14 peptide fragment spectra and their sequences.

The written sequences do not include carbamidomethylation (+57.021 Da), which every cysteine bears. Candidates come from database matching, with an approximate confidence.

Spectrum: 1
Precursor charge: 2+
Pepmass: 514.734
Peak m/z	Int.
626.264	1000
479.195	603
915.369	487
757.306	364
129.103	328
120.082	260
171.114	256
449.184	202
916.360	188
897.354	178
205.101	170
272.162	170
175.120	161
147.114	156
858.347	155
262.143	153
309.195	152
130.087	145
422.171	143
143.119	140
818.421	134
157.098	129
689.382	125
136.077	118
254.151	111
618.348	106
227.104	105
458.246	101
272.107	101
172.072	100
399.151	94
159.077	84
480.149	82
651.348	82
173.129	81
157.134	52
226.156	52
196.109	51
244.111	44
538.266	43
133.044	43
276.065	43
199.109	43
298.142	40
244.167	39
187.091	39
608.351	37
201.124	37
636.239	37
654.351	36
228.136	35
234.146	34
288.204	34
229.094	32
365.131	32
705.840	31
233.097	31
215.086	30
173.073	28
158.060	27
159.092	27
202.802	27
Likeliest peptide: LGTMFGCDK (99%)
What each peak is:
| m/z | ion |
|---|---|
| 147.114 | y1 |
| 262.143 | y2 |
| 422.171 | y3 |
| 479.195 | y4 |
| 626.264 | y5 |
| 757.306 | y6 |
| 858.347 | y7 |
| 915.369 | y8 |
| 171.114 | b2 |
| 272.162 | b3 |
| 129.103 | y1-H2O |
| 130.087 | y1-NH3 |
| 449.184 | y8-H2O^2+ |
| 254.151 | b3-H2O |
| 143.119 | a2 |
| 244.167 | a3 |
| 159.077 | GT internal |
| 205.101 | TM-CO internal |
| 215.086 | TM-H2O internal |
| 233.097 | TM internal |
| 276.065 | CD internal |
| 365.131 | FGC internal |
| 120.082 | imm. F |
| 133.044 | imm. C(cam) |

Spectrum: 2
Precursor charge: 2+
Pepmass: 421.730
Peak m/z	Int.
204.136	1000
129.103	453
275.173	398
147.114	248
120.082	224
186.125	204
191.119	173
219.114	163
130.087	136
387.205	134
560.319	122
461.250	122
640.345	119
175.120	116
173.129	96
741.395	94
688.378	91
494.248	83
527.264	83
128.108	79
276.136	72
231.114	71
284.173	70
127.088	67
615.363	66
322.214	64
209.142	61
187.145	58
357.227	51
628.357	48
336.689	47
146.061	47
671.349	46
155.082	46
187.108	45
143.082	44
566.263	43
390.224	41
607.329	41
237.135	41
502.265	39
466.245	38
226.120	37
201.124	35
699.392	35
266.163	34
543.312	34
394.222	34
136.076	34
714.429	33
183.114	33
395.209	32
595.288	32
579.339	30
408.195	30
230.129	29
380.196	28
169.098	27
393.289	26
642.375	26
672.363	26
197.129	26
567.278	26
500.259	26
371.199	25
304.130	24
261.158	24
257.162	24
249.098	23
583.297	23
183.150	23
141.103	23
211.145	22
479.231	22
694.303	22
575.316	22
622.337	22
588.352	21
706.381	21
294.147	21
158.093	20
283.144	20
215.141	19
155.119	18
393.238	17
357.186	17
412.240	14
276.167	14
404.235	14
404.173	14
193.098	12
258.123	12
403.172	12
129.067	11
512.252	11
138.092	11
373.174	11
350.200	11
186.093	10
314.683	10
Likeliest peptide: GPQVANTR (90%)
What each peak is:
| m/z | ion |
|---|---|
| 175.120 | y1 |
| 276.167 | y2 |
| 461.250 | y4 |
| 560.319 | y5 |
| 688.378 | y6 |
| 155.082 | b2 |
| 283.144 | b3 |
| 158.093 | y1-NH3 |
| 671.349 | y6-NH3 |
| 127.088 | a2 |

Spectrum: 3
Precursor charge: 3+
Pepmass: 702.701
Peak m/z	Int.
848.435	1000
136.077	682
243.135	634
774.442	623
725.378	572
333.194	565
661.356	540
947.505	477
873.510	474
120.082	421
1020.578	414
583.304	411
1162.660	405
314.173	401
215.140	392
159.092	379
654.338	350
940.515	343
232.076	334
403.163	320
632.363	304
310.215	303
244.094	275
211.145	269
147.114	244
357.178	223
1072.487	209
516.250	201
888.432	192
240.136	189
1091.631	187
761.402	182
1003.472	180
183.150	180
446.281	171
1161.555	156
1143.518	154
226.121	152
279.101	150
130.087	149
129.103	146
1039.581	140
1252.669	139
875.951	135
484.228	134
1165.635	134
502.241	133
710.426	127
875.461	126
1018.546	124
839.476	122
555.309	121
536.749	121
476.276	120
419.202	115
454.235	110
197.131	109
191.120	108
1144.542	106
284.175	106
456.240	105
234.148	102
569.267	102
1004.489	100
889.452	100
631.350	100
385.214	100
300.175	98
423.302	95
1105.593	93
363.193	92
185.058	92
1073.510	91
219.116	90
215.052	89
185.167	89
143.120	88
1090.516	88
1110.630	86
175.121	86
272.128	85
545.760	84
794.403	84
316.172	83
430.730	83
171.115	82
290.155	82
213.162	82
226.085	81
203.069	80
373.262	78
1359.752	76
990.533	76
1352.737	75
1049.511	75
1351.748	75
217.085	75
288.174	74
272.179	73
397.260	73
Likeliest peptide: QDLPGALDDAAVTEALELHK (90%)
What each peak is:
| m/z | ion |
|---|---|
| 147.114 | y1 |
| 284.175 | y2 |
| 397.260 | y3 |
| 710.426 | y6 |
| 839.476 | y7 |
| 940.515 | y8 |
| 1039.581 | y9 |
| 1110.630 | y10 |
| 875.461 | y17^2+ |
| 244.094 | b2 |
| 357.178 | b3 |
| 454.235 | b4 |
| 129.103 | y1-H2O |
| 130.087 | y1-NH3 |
| 226.085 | b2-H2O |
| 1049.511 | b11-H2O |

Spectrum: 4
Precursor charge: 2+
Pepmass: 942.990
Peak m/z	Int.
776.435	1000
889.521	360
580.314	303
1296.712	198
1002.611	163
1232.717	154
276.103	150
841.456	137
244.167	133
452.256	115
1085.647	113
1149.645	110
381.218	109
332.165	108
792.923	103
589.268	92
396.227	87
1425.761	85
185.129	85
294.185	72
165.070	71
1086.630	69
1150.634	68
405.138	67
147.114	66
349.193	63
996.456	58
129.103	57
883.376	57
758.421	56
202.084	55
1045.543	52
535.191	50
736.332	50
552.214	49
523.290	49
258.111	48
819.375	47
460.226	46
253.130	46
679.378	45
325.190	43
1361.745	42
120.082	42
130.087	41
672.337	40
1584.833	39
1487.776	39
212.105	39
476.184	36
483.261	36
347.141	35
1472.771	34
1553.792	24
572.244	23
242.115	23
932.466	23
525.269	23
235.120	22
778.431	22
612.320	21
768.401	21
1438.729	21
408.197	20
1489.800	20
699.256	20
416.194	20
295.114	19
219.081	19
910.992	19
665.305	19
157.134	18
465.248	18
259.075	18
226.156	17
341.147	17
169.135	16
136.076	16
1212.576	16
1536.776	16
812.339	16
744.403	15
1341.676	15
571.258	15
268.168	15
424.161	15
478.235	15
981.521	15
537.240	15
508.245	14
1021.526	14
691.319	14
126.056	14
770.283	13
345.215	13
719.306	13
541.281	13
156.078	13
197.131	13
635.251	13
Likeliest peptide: LAM(ox)QEFM(ox)ILPVGAASFK (99%)
What each peak is:
| m/z | ion |
|---|---|
| 147.114 | y1 |
| 294.185 | y2 |
| 381.218 | y3 |
| 452.256 | y4 |
| 523.290 | y5 |
| 580.314 | y6 |
| 679.378 | y7 |
| 776.435 | y8 |
| 889.521 | y9 |
| 1002.611 | y10 |
| 1149.645 | y11 |
| 1296.712 | y12 |
| 1425.761 | y13 |
| 1553.792 | y14 |
| 185.129 | b2 |
| 332.165 | b3 |
| 460.226 | b4 |
| 589.268 | b5 |
| 736.332 | b6 |
| 883.376 | b7 |
| 996.456 | b8 |
| 129.103 | y1-H2O |
| 130.087 | y1-NH3 |
| 758.421 | y8-H2O |
| 1085.647 | y11-CH4SO |
| 1232.717 | y12-CH4SO |
| 1536.776 | y14-NH3 |
| 768.401 | y14-H2O^2+ |
| 268.168 | b3-CH4SO |
| 396.227 | b4-CH4SO |
| 525.269 | b5-CH4SO |
| 571.258 | b5-H2O |
| 572.244 | b5-NH3 |
| 672.337 | b6-CH4SO |
| 719.306 | b6-NH3 |
| 819.375 | b7-CH4SO |
| 932.466 | b8-CH4SO |
| 1045.543 | b9-CH4SO |
| 157.134 | a2 |
| 910.992 | precursor-CH4SO^2+ |
| 169.135 | PV-CO internal |
| 197.131 | PV internal |
| 219.081 | AM(ox) internal |
| 258.111 | QE internal |
| 276.103 | M(ox)Q internal |
| 295.114 | FM(ox) internal |
| 325.190 | PVGA internal |
| 347.141 | AM(ox)Q internal |
| 408.197 | FM(ox)I internal |
| 476.184 | AM(ox)QE internal |
| 483.261 | PVGAAS internal |
| 537.240 | EFM(ox)I internal |
| 552.214 | M(ox)QEF internal |
| 120.082 | imm. F |

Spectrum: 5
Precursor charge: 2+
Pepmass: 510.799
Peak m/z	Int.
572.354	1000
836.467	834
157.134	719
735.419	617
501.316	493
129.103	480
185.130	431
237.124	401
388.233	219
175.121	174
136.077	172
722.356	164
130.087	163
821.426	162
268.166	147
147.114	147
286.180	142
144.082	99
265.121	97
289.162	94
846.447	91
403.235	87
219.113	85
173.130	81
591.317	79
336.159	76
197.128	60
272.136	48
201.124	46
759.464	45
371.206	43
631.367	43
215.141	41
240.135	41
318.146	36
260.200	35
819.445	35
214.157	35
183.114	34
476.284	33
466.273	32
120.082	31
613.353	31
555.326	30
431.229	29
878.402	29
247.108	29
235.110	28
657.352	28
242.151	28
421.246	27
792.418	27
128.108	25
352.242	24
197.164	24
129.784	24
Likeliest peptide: ALTYAIVNR (99%)
What each peak is:
| m/z | ion |
|---|---|
| 175.121 | y1 |
| 289.162 | y2 |
| 388.233 | y3 |
| 501.316 | y4 |
| 572.354 | y5 |
| 735.419 | y6 |
| 836.467 | y7 |
| 185.130 | b2 |
| 286.180 | b3 |
| 272.136 | y2-NH3 |
| 371.206 | y3-NH3 |
| 555.326 | y5-NH3 |
| 819.445 | y7-NH3 |
| 466.273 | y8-H2O^2+ |
| 268.166 | b3-H2O |
| 431.229 | b4-H2O |
| 157.134 | a2 |
| 197.128 | LT-H2O internal |
| 215.141 | LT internal |
| 235.110 | YA internal |
| 237.124 | TY-CO internal |
| 247.108 | TY-H2O internal |
| 265.121 | TY internal |
| 318.146 | TYA-H2O internal |
| 336.159 | TYA internal |
| 136.077 | imm. Y |

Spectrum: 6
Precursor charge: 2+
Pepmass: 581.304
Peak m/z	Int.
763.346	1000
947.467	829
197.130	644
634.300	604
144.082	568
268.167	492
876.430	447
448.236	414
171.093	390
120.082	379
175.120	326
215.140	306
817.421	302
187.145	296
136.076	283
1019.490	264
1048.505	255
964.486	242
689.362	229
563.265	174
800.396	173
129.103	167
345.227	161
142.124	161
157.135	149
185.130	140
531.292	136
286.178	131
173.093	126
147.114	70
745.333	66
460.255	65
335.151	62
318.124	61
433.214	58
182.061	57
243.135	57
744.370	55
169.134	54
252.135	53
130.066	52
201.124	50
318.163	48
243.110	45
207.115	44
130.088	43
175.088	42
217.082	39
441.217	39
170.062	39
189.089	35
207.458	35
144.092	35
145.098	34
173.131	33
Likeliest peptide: LTALEADLCR (99%)
What each peak is:
| m/z | ion |
|---|---|
| 175.120 | y1 |
| 335.151 | y2 |
| 448.236 | y3 |
| 563.265 | y4 |
| 634.300 | y5 |
| 763.346 | y6 |
| 876.430 | y7 |
| 947.467 | y8 |
| 215.140 | b2 |
| 286.178 | b3 |
| 318.124 | y2-NH3 |
| 745.333 | y6-H2O |
| 197.130 | b2-H2O |
| 268.167 | b3-H2O |
| 187.145 | a2 |
| 145.098 | TA-CO internal |
| 157.135 | AL-CO internal |
| 173.093 | TA internal |
| 185.130 | AL internal |
| 243.135 | LE internal |

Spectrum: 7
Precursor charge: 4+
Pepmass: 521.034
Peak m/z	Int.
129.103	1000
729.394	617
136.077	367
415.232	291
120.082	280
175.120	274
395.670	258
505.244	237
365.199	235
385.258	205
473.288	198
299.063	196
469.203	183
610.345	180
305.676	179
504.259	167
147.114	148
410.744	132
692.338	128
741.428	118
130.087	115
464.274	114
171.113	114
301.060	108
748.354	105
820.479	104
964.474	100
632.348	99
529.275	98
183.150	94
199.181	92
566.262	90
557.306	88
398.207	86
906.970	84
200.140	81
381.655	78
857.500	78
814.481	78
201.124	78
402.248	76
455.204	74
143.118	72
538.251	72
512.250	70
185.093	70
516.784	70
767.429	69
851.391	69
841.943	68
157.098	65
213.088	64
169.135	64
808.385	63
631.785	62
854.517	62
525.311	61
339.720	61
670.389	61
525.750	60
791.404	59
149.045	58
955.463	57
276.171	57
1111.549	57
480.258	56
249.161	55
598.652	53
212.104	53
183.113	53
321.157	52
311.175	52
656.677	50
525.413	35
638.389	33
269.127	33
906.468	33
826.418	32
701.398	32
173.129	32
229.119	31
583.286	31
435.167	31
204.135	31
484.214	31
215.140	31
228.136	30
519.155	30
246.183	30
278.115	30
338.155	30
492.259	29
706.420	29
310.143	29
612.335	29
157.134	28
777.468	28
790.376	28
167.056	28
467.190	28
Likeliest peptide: LGVEGEHLELFKPGNSGAVK (99%)
What each peak is:
| m/z | ion |
|---|---|
| 147.114 | y1 |
| 246.183 | y2 |
| 632.348 | y7 |
| 729.394 | y8 |
| 365.199 | y8^2+ |
| 857.500 | y9 |
| 841.943 | y16^2+ |
| 906.468 | y17^2+ |
| 656.677 | y19^3+ |
| 171.113 | b2 |
| 964.474 | b9 |
| 129.103 | y1-H2O |
| 130.087 | y1-NH3 |
| 557.306 | y6-H2O |
| 143.118 | a2 |
| 516.784 | precursor-NH3^4+ |
| 228.136 | GAV internal |
| 269.127 | PGN internal |
| 484.214 | PGNSGA internal |
| 120.082 | imm. F |

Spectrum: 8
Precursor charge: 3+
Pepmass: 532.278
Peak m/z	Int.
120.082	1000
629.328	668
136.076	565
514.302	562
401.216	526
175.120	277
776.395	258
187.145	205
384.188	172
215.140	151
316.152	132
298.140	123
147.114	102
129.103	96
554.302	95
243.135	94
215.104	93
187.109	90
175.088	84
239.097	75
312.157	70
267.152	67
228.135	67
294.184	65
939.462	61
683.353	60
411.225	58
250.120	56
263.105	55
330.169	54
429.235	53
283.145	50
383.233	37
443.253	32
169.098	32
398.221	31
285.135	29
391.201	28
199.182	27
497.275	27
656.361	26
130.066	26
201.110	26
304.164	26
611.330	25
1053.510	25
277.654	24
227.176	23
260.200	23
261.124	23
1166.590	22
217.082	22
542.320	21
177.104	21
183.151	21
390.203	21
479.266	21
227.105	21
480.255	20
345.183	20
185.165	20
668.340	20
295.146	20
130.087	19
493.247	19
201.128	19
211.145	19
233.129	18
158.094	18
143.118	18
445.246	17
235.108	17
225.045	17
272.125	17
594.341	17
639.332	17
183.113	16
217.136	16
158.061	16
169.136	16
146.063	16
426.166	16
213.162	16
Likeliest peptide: VDTILNYFDLPER (99%)
What each peak is:
| m/z | ion |
|---|---|
| 175.120 | y1 |
| 304.164 | y2 |
| 401.216 | y3 |
| 201.110 | y3^2+ |
| 514.302 | y4 |
| 629.328 | y5 |
| 776.395 | y6 |
| 939.462 | y7 |
| 1053.510 | y8 |
| 1166.590 | y9 |
| 215.104 | b2 |
| 316.152 | b3 |
| 429.235 | b4 |
| 542.320 | b5 |
| 656.361 | b6 |
| 158.094 | y1-NH3 |
| 384.188 | y3-NH3 |
| 497.275 | y4-NH3 |
| 298.140 | b3-H2O |
| 411.225 | b4-H2O |
| 639.332 | b6-NH3 |
| 187.109 | a2 |
| 183.151 | LP-CO internal |
| 187.145 | TI-CO internal |
| 199.182 | IL-CO internal |
| 211.145 | LP internal |
| 215.140 | TI internal |
| 217.082 | DT internal |
| 227.105 | PE internal |
| 227.176 | IL internal |
| 228.135 | LN internal |
| 235.108 | FD-CO internal |
| 263.105 | FD internal |
| 312.157 | DTI-H2O internal |
| 330.169 | DTI internal |
| 391.201 | LNY internal |
| 426.166 | YFD internal |
| 443.253 | DTIL internal |
| 120.082 | imm. F |
| 136.076 | imm. Y |

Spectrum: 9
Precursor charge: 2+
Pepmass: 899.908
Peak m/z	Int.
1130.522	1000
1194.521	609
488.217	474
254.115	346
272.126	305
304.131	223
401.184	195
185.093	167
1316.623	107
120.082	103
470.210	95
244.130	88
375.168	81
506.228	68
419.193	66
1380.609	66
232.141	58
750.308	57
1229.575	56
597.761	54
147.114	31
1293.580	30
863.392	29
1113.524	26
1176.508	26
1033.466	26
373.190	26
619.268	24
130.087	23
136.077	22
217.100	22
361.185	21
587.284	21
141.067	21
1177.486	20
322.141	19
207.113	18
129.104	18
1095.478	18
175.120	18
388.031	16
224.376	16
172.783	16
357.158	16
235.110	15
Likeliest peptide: (ac)-AASFSVPSM(ox)IMEEEGR (99%)
What each peak is:
| m/z | ion |
|---|---|
| 175.120 | y1 |
| 232.141 | y2 |
| 361.185 | y3 |
| 619.268 | y5 |
| 750.308 | y6 |
| 863.392 | y7 |
| 1194.521 | y10 |
| 597.761 | y10^2+ |
| 1293.580 | y11 |
| 1380.609 | y12 |
| 185.093 | b2 |
| 272.126 | b3 |
| 419.193 | b4 |
| 506.228 | b5 |
| 1033.466 | y9-CH4SO |
| 1130.522 | y10-CH4SO |
| 1176.508 | y10-H2O |
| 1177.486 | y10-NH3 |
| 1316.623 | y12-CH4SO |
| 254.115 | b3-H2O |
| 401.184 | b4-H2O |
| 488.217 | b5-H2O |
| 587.284 | b6-H2O |
| 244.130 | a3 |
| 207.113 | SF-CO internal |
| 235.110 | SF internal |
| 304.131 | SFS-H2O internal |
| 322.141 | SFS internal |
| 120.082 | imm. F |

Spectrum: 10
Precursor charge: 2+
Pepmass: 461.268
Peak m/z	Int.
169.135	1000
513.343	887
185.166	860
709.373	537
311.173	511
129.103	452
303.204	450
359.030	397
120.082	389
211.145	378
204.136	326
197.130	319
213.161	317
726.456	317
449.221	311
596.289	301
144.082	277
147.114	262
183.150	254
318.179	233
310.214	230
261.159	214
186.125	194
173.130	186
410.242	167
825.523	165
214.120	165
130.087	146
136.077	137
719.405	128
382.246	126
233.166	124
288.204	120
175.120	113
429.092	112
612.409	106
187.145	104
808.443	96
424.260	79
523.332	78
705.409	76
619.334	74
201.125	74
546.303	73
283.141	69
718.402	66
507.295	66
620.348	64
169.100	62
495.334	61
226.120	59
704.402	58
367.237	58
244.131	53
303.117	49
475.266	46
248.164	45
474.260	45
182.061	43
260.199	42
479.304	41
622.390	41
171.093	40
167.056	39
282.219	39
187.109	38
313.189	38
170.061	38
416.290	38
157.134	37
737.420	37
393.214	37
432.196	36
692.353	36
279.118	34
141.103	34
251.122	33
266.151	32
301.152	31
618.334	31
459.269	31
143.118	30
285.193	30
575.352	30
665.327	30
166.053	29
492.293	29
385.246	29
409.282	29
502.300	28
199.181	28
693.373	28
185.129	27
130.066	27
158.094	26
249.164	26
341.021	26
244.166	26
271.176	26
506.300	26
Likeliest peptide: LVLFMGNK (99%)
What each peak is:
| m/z | ion |
|---|---|
| 147.114 | y1 |
| 261.159 | y2 |
| 318.179 | y3 |
| 449.221 | y4 |
| 596.289 | y5 |
| 709.373 | y6 |
| 808.443 | y7 |
| 213.161 | b2 |
| 129.103 | y1-H2O |
| 130.087 | y1-NH3 |
| 244.131 | y2-NH3 |
| 301.152 | y3-NH3 |
| 432.196 | y4-NH3 |
| 692.353 | y6-NH3 |
| 185.166 | a2 |
| 120.082 | imm. F |

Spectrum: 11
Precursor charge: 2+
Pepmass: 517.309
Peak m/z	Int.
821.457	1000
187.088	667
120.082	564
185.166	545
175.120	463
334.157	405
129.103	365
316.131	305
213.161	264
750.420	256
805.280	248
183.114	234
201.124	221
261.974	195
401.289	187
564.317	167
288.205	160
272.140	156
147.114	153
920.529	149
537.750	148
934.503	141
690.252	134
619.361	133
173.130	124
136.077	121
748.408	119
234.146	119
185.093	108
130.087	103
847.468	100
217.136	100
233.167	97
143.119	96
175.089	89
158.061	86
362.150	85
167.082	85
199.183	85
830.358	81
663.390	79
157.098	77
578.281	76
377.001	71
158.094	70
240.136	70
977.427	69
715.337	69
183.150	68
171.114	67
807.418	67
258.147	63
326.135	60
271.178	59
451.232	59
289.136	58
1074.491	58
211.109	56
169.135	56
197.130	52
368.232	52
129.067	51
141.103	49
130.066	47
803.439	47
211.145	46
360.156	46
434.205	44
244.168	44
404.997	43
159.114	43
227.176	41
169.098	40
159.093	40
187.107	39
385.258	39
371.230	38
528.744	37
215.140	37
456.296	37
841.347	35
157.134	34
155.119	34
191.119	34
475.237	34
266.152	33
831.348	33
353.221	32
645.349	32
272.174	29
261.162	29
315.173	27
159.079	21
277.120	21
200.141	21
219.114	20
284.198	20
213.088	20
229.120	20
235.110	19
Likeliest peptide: IVASVLFER (99%)
What each peak is:
| m/z | ion |
|---|---|
| 175.120 | y1 |
| 451.232 | y3 |
| 564.317 | y4 |
| 663.390 | y5 |
| 750.420 | y6 |
| 821.457 | y7 |
| 920.529 | y8 |
| 213.161 | b2 |
| 284.198 | b3 |
| 371.230 | b4 |
| 158.094 | y1-NH3 |
| 434.205 | y3-NH3 |
| 803.439 | y7-H2O |
| 353.221 | b4-H2O |
| 185.166 | a2 |
| 240.136 | VAS-H2O internal |
| 258.147 | VAS internal |
| 120.082 | imm. F |

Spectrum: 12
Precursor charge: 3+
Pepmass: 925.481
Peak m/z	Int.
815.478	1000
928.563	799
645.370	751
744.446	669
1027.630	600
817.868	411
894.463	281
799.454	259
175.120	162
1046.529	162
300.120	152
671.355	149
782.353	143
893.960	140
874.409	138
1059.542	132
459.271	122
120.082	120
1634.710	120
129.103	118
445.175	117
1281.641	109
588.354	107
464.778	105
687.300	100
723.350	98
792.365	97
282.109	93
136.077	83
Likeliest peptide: DPSYSLDGLKEENDAIVLAVGSTKPR (90%)
What each peak is:
| m/z | ion |
|---|---|
| 175.120 | y1 |
| 588.354 | y5 |
| 645.370 | y6 |
| 744.446 | y7 |
| 815.478 | y8 |
| 928.563 | y9 |
| 464.778 | y9^2+ |
| 1027.630 | y10 |
| 300.120 | b3 |
| 782.353 | b14^2+ |
| 1634.710 | b15 |
| 817.868 | b15^2+ |
| 874.409 | b16^2+ |
| 282.109 | b3-H2O |
| 445.175 | b4-H2O |
| 136.077 | imm. Y |

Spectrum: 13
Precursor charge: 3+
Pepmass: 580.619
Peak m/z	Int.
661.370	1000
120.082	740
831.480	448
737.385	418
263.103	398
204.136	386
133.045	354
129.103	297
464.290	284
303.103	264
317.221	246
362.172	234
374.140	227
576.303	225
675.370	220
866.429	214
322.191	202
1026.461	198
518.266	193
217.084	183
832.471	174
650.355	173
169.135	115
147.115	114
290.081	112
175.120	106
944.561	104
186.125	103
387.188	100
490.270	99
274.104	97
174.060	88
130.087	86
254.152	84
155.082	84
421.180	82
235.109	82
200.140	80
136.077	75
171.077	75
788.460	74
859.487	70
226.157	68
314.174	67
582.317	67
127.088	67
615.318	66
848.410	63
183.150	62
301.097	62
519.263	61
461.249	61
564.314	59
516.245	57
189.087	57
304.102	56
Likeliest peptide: FDVVGPVCESADFLGK (99%)
What each peak is:
| m/z | ion |
|---|---|
| 147.115 | y1 |
| 204.136 | y2 |
| 317.221 | y3 |
| 464.290 | y4 |
| 650.355 | y6 |
| 737.385 | y7 |
| 866.429 | y8 |
| 1026.461 | y9 |
| 263.103 | b2 |
| 362.172 | b3 |
| 461.249 | b4 |
| 518.266 | b5 |
| 615.318 | b6 |
| 129.103 | y1-H2O |
| 130.087 | y1-NH3 |
| 186.125 | y2-H2O |
| 848.410 | y8-H2O |
| 235.109 | a2 |
| 490.270 | a5 |
| 254.152 | VGP internal |
| 274.104 | SAD internal |
| 314.174 | DVV internal |
| 120.082 | imm. F |
| 133.045 | imm. C(cam) |

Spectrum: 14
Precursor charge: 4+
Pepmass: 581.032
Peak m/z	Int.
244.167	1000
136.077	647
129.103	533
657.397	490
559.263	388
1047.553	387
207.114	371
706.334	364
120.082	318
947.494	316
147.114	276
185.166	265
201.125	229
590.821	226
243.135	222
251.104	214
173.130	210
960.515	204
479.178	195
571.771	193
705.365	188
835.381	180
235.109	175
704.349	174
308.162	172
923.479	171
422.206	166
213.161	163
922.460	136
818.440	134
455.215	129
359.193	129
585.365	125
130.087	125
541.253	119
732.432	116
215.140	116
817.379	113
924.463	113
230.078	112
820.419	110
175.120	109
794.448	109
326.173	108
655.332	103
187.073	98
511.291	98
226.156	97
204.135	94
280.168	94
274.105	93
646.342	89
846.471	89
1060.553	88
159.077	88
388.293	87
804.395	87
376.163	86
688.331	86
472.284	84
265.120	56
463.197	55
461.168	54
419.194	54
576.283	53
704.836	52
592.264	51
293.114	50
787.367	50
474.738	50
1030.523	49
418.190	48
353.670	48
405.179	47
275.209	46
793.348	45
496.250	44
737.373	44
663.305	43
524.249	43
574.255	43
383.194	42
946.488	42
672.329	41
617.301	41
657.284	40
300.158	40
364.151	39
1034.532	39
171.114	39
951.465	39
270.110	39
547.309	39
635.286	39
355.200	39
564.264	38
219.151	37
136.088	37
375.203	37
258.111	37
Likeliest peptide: SFEDIAADYESGELHPGDLKK (99%)
What each peak is:
| m/z | ion |
|---|---|
| 147.114 | y1 |
| 275.209 | y2 |
| 388.293 | y3 |
| 657.397 | y6 |
| 794.448 | y7 |
| 547.309 | y10^2+ |
| 590.821 | y11^2+ |
| 235.109 | b2 |
| 364.151 | b3 |
| 479.178 | b4 |
| 592.264 | b5 |
| 663.305 | b6 |
| 129.103 | y1-H2O |
| 130.087 | y1-NH3 |
| 646.342 | y12-H2O^2+ |
| 461.168 | b4-H2O |
| 574.255 | b5-H2O |
| 207.114 | a2 |
| 258.111 | AAD internal |
| 270.110 | PGD internal |
| 274.105 | ESG internal |
| 300.158 | DIA internal |
| 383.194 | PGDL internal |
| 511.291 | PGDLK internal |
| 120.082 | imm. F |
| 136.077 | imm. Y |

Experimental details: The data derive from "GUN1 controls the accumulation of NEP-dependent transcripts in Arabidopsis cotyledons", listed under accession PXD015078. Organism: Arabidopsis thaliana. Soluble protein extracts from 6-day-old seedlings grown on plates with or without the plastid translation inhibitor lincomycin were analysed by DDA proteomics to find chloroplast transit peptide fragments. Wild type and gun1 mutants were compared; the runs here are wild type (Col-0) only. Peptides were generated by digestion with trypsin. Instrument of acquisition: Q Exactive.